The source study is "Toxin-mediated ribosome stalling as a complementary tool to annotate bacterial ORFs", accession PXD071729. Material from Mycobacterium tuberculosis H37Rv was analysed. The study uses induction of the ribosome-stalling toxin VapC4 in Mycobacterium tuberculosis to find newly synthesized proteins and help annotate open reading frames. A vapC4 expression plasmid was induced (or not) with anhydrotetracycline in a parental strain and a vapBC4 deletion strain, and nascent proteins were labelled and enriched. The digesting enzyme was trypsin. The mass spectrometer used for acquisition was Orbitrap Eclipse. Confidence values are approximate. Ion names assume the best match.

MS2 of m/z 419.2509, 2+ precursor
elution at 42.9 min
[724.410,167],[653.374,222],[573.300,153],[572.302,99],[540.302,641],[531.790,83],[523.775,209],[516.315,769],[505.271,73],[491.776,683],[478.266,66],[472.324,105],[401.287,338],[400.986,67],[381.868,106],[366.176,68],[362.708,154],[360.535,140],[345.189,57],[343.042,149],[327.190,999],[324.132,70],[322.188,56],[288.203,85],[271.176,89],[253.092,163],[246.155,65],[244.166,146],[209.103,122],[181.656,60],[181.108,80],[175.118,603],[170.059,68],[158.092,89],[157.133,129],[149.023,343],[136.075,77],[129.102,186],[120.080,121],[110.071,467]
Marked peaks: immonium H 110.071; a2 157.133; y1-NH3 158.092; y1 175.118; int(AH-CO) 181.108; int(AH) 209.103; int(HD) 253.092; y2-NH3 271.176; y2 288.203; b3 322.188; int(AHD) 324.132; y5++ 327.190; y6++ 362.708; int(HDL) 366.176; y3 401.287; y4 516.315; y5 653.374; y6 724.410
Shortlist:
1. LAHDLLR: confident
Calculated monoisotopic mass: 836.4868 Da
Error: +0.5 ppm
Explained intensity: 56%
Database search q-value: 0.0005
Protein match: Putative cytochrome P450 140 (cyp140, P9WPL9)